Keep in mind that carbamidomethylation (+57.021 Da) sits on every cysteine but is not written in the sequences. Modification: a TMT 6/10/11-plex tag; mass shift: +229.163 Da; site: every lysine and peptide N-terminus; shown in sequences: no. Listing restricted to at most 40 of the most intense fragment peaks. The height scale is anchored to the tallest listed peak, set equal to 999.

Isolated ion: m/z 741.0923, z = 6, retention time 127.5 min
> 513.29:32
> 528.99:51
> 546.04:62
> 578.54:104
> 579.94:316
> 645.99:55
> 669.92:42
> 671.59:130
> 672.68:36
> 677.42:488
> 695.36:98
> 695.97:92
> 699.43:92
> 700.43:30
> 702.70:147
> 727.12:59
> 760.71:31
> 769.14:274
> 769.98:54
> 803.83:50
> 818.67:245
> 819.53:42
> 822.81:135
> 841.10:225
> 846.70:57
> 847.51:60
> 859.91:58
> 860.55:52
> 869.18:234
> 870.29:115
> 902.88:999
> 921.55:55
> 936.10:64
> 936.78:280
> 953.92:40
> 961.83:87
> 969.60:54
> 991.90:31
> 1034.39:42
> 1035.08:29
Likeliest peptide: TLLPHDPTADVFVTPAEEKPIEIQWVKPEPK 99%
Calculated monoisotopic mass: 4440.5120 Da; Precursor mass error: -0.4 ppm; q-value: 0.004; Protein: Ribosome biogenesis protein BRX1 homolog (BRIX1, Q8TDN6); Species: Homo sapiens; Neutral mass: 4440.510 Da; Residues the ladder does not order: T1-D10, P15-K19, P20-Q24, V26-K27, P28-K31
Assignments: y6^2+ (578.54); b10^2+ (645.99); y7^2+ (671.59); b11^2+ (695.36); y4 (699.43); y4 isotope (700.43); b12^2+ (769.14); b13^2+ (818.67); b14^2+ (869.18); y17^3+ (902.88); y12^2+ (961.83)

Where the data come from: Species: Homo sapiens. Sample conditions: fraction: 17. The proteins were cleaved with trypsin. The peptide ions were fragmented by CID; the mass spectrometer was Orbitrap Fusion Lumos. Fragment m/z values are accurate only to about 0.5.